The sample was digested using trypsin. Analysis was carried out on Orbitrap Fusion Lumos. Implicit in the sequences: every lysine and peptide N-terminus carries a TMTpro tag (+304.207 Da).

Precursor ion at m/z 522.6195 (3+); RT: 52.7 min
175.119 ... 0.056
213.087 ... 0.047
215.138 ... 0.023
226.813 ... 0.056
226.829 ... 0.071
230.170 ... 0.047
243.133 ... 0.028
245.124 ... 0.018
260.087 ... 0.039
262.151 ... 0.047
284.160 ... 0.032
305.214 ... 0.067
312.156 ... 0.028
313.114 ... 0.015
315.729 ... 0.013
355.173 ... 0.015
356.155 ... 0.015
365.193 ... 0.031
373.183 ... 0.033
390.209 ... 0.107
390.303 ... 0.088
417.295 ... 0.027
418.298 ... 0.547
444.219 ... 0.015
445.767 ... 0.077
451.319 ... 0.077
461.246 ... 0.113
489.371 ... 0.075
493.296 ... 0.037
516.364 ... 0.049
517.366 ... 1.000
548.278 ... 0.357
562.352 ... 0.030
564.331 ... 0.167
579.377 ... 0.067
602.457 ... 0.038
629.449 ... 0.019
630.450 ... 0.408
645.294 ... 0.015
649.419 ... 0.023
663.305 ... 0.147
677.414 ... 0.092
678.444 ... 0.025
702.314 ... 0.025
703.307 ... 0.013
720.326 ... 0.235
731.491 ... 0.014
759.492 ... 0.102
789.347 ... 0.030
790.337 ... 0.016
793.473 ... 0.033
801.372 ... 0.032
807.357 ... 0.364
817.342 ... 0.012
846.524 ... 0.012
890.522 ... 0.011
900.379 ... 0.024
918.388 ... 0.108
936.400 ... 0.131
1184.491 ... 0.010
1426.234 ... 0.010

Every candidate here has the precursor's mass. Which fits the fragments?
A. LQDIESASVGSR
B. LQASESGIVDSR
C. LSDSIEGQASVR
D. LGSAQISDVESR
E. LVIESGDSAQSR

LVIESGDSAQSR, listed as E.

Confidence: secure, 99%
Ion assignments: y1 175.119, y2 262.151, y3 390.209, y4 461.246, y5 548.278, y6 663.305, y7 720.326, y8 807.357, y9 936.400, b1 418.298, b2 517.366, b3 630.450, b4 759.492, b5 846.524, y2-NH3 245.124, y3-NH3 373.183, y4-NH3 444.219, y6-H2O 645.294, y7-H2O 702.314, y8-H2O 789.347, y8-NH3 790.337, y9-H2O 918.388, a1 390.303, a2 489.371, a3 602.457, int IE-CO 215.138, int IE 243.133, int SGD 260.087, intact tag 305.214